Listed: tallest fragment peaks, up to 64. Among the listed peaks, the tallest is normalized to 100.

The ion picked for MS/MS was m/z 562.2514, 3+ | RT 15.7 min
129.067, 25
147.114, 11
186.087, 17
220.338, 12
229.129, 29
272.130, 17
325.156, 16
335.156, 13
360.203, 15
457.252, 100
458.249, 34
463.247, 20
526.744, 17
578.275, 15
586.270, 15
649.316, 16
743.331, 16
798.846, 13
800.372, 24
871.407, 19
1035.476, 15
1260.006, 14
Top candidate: AGQEQHYAGGNDPANR
Match probability: 0.90
Modifications: none
Precursor mass error: -1.5 ppm
Share of listed intensity explained: 64%
Bonds covered: 7 of 15
Marked peaks:
129.07,b2
186.09,internal-GQ
229.13,y4(2+)
272.13,y2-17
335.16,y6-17(2+)
360.20,y3
457.25,y4
586.27,y11(2+)
743.33,y7
798.85,y15-17(2+)
800.37,y8
871.41,y9

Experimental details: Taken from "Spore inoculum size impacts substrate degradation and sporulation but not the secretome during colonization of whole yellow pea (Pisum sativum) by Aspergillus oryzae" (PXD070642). Species in the dataset: Lathyrus oleraceus and Aspergillus oryzae RIB40. Sample conditions: material: aqueous extract of colonized pea; time: 7 days; medium: whole yellow pea (solid-state fermentation). The digestion used trypsin. Run on Orbitrap Exploris 480.